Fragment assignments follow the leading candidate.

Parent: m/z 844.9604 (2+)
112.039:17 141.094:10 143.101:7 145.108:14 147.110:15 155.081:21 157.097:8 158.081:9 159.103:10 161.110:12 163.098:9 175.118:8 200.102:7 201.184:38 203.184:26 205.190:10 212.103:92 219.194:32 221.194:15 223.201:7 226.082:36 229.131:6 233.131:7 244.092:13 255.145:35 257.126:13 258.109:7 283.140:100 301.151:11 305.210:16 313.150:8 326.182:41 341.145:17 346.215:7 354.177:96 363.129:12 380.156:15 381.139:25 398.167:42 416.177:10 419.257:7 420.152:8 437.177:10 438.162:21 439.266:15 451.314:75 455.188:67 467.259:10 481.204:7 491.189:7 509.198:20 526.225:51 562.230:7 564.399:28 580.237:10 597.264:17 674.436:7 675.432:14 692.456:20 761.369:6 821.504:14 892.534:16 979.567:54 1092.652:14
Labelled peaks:
internal-PGGA 283.140
internal-PGGAA 354.177
internal-NP 212.103
y1 451.314
b5 455.188
y6 979.567
b6 526.225
b4 398.167
b2-H2O 226.082
y2 564.399
b4-NH3 381.139
internal-PG 155.081
b5-NH3 438.162
y3 692.456
b6-NH3 509.198
b7 597.264
b3 341.145
y5 892.534
whole tag 305.210
b4-H2O 380.156
y4 821.504
y3-NH3 675.432
y7 1092.652
b2 244.092
internal-GGAA 257.126
internal-PGGAAI 467.259
internal-SAEQ 416.177
b7-NH3 580.237
b5-H2O 437.177
a3 313.150
internal-GAA 200.102
internal-EQ 258.109
Ranked matches:
1. (ac)-SNPGGAAISAEQLK(itraq8) - almost certain, 99%
Mods: acetylation on the N-terminus and an iTRAQ 8-plex tag on K14 | Share of listed intensity explained: 69% | Bond coverage: 12 of 13 | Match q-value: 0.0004 | Protein's organism: Phaeodactylum tricornutum | Precursor neutral mass: 1687.906 Da

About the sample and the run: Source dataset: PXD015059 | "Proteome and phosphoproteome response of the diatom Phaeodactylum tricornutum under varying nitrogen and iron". Sample source (organism): Phaeodactylum tricornutum. Trypsin digestion, iTRAQ 8-plex labelling, fractionation, IMAC phosphopeptide enrichment for phospho runs, LC-MS/MS on LTQ Orbitrap Velos or Velos Pro. Sample details: material: cells. Protein digestion was performed with trypsin. Measured on LTQ Orbitrap Velos.